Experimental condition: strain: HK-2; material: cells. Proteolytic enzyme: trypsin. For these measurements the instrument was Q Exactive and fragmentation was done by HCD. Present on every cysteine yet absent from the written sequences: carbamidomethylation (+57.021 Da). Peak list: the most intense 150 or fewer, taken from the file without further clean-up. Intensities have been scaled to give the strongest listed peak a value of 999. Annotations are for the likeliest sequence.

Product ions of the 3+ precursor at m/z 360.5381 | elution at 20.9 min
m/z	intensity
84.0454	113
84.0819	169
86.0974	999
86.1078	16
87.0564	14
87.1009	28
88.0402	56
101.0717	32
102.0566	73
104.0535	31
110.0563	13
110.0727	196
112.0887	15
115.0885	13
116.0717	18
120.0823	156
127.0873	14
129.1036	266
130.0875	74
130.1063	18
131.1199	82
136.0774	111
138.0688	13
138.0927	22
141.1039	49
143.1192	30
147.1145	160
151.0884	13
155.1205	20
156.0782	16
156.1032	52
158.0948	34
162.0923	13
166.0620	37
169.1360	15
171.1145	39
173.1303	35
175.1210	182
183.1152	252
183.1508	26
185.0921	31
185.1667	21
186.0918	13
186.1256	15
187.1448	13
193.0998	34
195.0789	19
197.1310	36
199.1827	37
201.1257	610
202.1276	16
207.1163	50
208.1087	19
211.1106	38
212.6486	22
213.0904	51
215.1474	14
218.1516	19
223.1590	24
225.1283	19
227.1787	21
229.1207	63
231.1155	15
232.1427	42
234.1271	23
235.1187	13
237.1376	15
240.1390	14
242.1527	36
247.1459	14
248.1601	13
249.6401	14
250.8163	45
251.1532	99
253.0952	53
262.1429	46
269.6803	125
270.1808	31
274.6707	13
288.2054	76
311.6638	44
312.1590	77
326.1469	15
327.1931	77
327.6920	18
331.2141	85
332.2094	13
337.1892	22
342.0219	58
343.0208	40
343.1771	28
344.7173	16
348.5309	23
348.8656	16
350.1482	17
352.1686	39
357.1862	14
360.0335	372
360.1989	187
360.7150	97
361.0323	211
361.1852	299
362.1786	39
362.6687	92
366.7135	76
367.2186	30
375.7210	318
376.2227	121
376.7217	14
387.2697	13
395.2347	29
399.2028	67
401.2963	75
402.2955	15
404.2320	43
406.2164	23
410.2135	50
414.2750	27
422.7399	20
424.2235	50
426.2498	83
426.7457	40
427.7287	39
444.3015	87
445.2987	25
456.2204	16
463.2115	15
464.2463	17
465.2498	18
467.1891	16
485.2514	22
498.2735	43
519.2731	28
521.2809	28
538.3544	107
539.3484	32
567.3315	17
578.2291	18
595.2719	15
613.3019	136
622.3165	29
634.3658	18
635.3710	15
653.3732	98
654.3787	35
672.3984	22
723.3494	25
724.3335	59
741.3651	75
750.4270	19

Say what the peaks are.
84.05 is imm. E-H2O, 86.10 is imm. L/I, 87.10 is imm. L/I M+1, 88.04 is imm. D, 102.06 is a1, 110.07 is imm. H, 112.09 is imm. R-NH3, 158.09 is y1-NH3, 175.12 is y1, 185.09 is internal PD-CO, 199.18 is internal LI-CO, 201.13 is a2, 202.13 is a2 M+1, 211.11 is b2-H2O, 213.09 is internal PD, 223.16 is internal HL-CO, 227.18 is internal LI, 229.12 is b2, 250.82 is y6+++, 251.15 is internal HL, 253.10 is internal DH, 269.68 is y4++, 270.18 is y4++ M+1, 288.21 is y2, 312.16 is b3-H2O, 327.19 is y5++, 327.69 is y5++ M+1, 350.15 is internal PDH, 366.71 is y6-H2O++, 367.22 is y6-H2O++ M+1, 375.72 is y6++, 376.22 is y6++ M+1, 376.72 is y6++ M+2, 401.30 is y3, 402.30 is y3 M+1, 426.25 is y7++, 538.35 is y4, 653.37 is y5, 654.38 is y5 M+1, 750.43 is y6

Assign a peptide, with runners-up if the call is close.
EVTPDHLIR (prob. 0.99)